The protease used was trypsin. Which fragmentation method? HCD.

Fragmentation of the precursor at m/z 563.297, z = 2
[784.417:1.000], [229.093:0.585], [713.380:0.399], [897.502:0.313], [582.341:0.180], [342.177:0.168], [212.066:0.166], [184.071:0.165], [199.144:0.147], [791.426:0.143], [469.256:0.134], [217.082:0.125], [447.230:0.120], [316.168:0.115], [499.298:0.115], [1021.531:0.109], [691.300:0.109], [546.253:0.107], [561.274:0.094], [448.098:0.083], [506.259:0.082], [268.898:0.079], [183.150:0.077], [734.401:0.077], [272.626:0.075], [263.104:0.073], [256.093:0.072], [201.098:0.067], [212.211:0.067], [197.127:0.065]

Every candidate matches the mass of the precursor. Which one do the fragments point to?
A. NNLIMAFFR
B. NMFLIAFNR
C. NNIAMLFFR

Option: C; peptide: NNIAMLFFR. Totals of matched b and y ions: 5 for A, 0 for B and 7 for C.

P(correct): 99%
Peak assignments:
201.098	a2
212.066	b2-NH3
229.093	b2
316.168	internal-IAM
342.177	b3
469.256	y3
582.341	y4
713.380	y5
784.417	y6
897.502	y7